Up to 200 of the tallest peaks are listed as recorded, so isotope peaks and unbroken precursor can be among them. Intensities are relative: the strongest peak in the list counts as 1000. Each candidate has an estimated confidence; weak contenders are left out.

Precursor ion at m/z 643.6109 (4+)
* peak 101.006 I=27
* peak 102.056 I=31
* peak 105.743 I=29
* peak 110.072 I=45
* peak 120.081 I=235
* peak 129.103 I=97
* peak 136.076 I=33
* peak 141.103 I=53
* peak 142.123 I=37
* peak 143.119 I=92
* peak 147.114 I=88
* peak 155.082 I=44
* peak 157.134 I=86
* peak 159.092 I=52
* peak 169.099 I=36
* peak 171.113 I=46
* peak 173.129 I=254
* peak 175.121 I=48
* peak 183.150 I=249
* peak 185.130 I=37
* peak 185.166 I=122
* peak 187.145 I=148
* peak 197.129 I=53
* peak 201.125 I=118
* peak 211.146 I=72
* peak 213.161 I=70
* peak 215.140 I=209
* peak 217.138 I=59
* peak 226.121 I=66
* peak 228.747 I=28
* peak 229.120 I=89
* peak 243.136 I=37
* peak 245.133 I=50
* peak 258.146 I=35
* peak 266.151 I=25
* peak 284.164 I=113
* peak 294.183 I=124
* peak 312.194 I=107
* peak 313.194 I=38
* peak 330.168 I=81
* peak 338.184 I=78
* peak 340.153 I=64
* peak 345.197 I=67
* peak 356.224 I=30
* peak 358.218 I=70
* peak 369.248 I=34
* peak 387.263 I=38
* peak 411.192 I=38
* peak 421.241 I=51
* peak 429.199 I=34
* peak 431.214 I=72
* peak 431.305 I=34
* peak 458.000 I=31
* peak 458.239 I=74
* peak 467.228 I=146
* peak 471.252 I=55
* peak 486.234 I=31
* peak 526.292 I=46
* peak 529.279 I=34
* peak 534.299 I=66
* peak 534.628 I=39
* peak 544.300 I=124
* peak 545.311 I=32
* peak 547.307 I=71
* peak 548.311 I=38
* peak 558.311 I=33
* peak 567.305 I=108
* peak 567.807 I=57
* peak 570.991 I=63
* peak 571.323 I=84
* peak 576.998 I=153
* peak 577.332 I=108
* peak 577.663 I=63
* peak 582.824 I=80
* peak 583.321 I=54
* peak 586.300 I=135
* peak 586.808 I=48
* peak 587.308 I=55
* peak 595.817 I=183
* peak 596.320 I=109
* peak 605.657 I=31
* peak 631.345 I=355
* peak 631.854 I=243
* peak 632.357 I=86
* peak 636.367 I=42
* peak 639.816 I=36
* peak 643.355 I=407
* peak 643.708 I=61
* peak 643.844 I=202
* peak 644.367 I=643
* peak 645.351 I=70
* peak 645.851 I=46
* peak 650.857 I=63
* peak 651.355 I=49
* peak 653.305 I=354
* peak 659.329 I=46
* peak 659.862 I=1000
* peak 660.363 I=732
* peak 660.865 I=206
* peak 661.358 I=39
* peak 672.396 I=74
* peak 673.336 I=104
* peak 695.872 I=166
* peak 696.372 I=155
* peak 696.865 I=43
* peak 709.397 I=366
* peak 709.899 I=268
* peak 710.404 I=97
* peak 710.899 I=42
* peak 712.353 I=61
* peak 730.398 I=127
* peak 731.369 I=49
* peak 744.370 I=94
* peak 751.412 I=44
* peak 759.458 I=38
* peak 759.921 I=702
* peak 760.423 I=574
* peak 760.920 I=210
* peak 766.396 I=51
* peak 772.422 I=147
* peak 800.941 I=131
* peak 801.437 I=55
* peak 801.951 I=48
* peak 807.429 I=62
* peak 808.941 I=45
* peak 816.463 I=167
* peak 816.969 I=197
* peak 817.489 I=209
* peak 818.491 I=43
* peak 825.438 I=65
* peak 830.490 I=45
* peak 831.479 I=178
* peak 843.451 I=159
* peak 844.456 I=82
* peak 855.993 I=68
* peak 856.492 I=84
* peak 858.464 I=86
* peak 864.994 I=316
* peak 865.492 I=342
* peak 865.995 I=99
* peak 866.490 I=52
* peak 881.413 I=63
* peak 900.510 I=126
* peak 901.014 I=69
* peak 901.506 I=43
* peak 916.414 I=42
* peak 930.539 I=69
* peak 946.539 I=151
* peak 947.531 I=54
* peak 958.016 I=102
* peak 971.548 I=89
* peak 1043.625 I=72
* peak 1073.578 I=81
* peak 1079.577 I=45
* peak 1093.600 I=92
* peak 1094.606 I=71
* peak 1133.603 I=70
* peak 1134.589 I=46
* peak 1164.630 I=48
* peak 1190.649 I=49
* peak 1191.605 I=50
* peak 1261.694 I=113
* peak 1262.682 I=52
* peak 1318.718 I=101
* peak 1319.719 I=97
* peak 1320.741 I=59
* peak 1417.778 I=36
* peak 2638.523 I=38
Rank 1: not identified

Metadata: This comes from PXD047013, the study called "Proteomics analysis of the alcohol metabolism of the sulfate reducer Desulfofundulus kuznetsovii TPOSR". The sample comes from Desulfofundulus sp. TPOSR. Sample conditions: strain: TPOSR (DSM 110707); genome: GCF_011393055.1; material: cells; treatment: lactate (20 mM) as electron donor; time: mid-exponential phase. Digestion was done with trypsin. Acquired on Orbitrap Exploris 480 with HCD.